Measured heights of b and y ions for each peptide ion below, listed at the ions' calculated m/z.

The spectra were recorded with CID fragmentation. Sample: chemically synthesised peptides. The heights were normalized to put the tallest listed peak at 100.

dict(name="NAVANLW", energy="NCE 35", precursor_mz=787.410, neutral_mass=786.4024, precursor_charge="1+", mz=[285.156, 318.181, 356.193, 432.224, 470.236, 503.261, 583.320, 602.330, 673.367], relInt=[4, 2, 2, 4, 7, 11, 100, 10, 2], assignment=["b3", "y2", "b4", "y3", "b5", "y4", "b6", "y5", "y6"])

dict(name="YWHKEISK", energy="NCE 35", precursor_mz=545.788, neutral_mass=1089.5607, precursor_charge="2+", mz=[234.145, 347.229, 350.150, 371.216, 429.219, 464.256, 472.735, 476.271, 487.209, 604.366, 615.304, 741.425, 744.346, 857.430, 927.505, 944.462], relInt=[8, 8, 25, 55, 1, 26, 2, 11, 23, 30, 6, 100, 10, 16, 5, 9], assignment=["y2", "y3", "b2", "y6²⁺", "b6²⁺", "y7²⁺", "b7²⁺", "y4", "b3", "y5", "b4", "y6", "b5", "b6", "y7", "b7"])

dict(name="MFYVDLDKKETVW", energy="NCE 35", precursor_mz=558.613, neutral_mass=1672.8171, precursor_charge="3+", mz=[205.097, 279.116, 395.727, 442.180, 509.782, 541.248, 567.295, 616.830, 656.275, 698.361, 735.371, 771.896], relInt=[1, 6, 2, 3, 4, 3, 1, 3, 2, 100, 7, 67], assignment=["y1", "b2", "y6²⁺", "b3", "y8²⁺", "b4", "y9²⁺", "y10²⁺", "b5", "y11²⁺", "b12²⁺", "y12²⁺"])

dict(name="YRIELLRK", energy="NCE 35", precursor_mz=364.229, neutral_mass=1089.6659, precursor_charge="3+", mz=[147.113, 208.653, 217.132, 265.195, 281.653, 303.214, 320.172, 329.716, 338.195, 386.258, 416.298, 433.256, 464.309, 472.787, 529.382, 562.298, 658.425, 675.382, 788.466], relInt=[5, 6, 2, 100, 15, 27, 22, 2, 3, 5, 54, 13, 14, 19, 30, 60, 2, 7, 1], assignment=["y1", "y3²⁺", "b3²⁺", "y4²⁺", "b4²⁺", "y2", "b2", "y5²⁺", "b5²⁺", "y6²⁺", "y3", "b3", "y7²⁺", "b7²⁺", "y4", "b4", "y5", "b5", "b6"])

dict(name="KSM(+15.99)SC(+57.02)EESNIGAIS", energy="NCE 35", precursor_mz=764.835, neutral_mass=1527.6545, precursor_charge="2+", mz=[347.193, 460.277, 574.320, 591.742, 610.232, 620.253, 655.771, 661.352, 712.313, 739.275, 790.394, 868.318, 955.350, 1069.392, 1166.499, 1182.477, 1239.498, 1310.535], relInt=[3, 2, 2, 5, 2, 2, 36, 2, 100, 2, 3, 4, 1, 3, 1, 18, 3, 9], assignment=["y4", "y5", "y6", "b10²⁺", "b5", "b11²⁺", "b12²⁺", "y7", "b13²⁺", "b6", "y8", "b7", "b8", "b9", "y11", "b10", "b11", "b12"])

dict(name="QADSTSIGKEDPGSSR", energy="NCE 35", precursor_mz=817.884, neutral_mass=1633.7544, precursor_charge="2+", mz=[503.210, 618.284, 660.823, 703.326, 718.337, 747.327, 753.855, 875.422, 932.443, 1017.485, 1045.527, 1132.559, 1233.607, 1320.639], relInt=[100, 3, 11, 1, 3, 4, 1, 2, 13, 2, 3, 44, 1, 1], assignment=["b5", "y6", "y13²⁺", "b7", "y14²⁺", "y7", "y15²⁺", "y8", "y9", "b10", "y10", "y11", "y12", "y13"])

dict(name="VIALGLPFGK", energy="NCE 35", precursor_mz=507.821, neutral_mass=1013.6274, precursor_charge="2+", mz=[204.134, 213.160, 281.173, 284.197, 351.203, 366.226, 397.281, 401.745, 448.255, 454.302, 458.287, 561.340, 567.386, 618.361, 731.445, 802.482, 811.508, 868.529, 915.566], relInt=[2, 32, 1, 35, 1, 2, 27, 4, 24, 9, 3, 11, 17, 67, 33, 100, 2, 2, 2], assignment=["y2", "b2", "y5²⁺", "b3", "y3", "y7²⁺", "b4", "y8²⁺", "y4", "b5", "y9²⁺", "y5", "b6", "y6", "y7", "y8", "b8", "b9", "y9"])